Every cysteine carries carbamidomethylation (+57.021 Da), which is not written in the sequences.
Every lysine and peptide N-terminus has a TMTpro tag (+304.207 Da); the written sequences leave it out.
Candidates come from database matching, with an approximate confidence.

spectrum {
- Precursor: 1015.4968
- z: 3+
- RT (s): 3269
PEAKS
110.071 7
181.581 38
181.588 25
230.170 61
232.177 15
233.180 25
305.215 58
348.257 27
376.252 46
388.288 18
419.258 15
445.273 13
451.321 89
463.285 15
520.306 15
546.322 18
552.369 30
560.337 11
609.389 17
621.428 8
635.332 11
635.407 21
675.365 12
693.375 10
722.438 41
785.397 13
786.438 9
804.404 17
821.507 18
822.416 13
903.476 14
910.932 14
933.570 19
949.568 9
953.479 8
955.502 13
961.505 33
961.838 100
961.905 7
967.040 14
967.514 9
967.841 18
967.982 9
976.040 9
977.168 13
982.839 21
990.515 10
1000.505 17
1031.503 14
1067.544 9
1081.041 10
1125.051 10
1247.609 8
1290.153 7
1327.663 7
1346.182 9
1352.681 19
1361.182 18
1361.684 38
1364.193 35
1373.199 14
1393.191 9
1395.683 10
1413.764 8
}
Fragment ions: y1 (451.321), y2 (552.369), y4 (786.438), b1 (376.252), b2 (463.285), b4 (693.375), b5 (822.416), y3-CH4SO (635.407), y4-CH4SO (722.438), y5-CH4SO (821.507), y6-CH4SO (949.568), b2-H2O (445.273), b3-H2O (546.322), b4-H2O (675.365), b5-H2O (804.404), b6-H2O (903.476), b7-H3PO4 (990.515), b9-H3PO4 (1247.609), b14-H3PO4^2+ (910.932), b16-H3PO4^2+ (1031.503), b17-H3PO4^2+ (1081.041), a1 (348.257), prec-H3PO4^3+ (982.839), cleaved tag (305.215)
Top candidate: ASTEEVS[Phospho]QERSENSIQVSM[Oxidation]TK (moderate); or AST[Phospho]EEVSQERSENSIQVSM[Oxidation]TK (very low); or ASTEEVSQERSENS[Phospho]IQVSM[Oxidation]TK (very low)
Too few site-determining ions to place the modification firmly.
Protein: Endonuclease ALBA3 (ALBA3, Q8IJX8)

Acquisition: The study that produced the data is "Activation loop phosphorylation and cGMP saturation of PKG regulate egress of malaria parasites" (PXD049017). Sampled organism(s): Plasmodium falciparum 3D7. Sample details: strain: 3D7; material: schizonts; treatment: compound 2 for 2 h then washout for 15 min; extract: phosphopeptides (SMOAC TiO2 and Fe-NTA), high pH reversed-phase fraction; tmt mix: PKG-GFP control, pkg T695A and pkg T695E lines (rapamycin treated), 3 biological x 2 technical replicates; fraction: 4. Peptides were generated by digestion with trypsin. The instrument was Orbitrap Eclipse, and the fragmentation method was HCD.